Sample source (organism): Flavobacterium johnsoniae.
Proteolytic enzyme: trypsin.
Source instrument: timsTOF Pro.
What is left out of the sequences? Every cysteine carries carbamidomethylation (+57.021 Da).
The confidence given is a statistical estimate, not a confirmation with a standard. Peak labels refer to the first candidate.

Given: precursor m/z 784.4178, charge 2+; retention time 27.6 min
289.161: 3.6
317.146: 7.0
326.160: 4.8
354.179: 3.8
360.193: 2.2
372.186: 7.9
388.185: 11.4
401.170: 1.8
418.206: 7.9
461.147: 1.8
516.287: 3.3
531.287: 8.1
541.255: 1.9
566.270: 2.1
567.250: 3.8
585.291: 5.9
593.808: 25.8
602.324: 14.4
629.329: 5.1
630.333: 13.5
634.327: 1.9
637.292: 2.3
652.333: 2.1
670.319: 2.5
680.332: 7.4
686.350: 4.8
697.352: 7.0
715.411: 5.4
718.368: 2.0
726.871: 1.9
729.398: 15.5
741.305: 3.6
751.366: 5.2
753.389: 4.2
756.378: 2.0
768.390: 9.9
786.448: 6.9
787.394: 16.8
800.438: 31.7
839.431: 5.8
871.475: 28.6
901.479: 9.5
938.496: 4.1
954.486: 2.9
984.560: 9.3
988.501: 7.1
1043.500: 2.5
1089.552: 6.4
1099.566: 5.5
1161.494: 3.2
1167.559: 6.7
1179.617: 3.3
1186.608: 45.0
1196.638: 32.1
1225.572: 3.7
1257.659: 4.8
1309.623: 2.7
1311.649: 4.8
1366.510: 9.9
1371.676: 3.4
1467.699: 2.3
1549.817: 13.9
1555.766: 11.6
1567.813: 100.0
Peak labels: 289.161 y2; 516.287 y4; 630.333 y5; 729.398 y6; 800.438 y7; 871.475 y8; 984.560 y9; 1196.638 y11; 372.186 b4; 697.352 b7; 768.390 b8; 839.431 b9; 938.496 b10; 1179.617 y11-NH3; 354.179 b4-H2O; 680.332 b7-NH3; 751.366 b8-NH3; 1567.813 precursor
Possible sequences:
1. VGTNPDLAAVNVQNR - very high, 99%
Molecular formula: C65H110N22O23
From protein: Multidrug transporter AcrB (BKM63_20015, A0A1J7BNS7)
Location: 96-110
Species: Flavobacterium johnsoniae
Stretches of unproven order: V1-N4, P5-D6, V12-Q13, N14-R15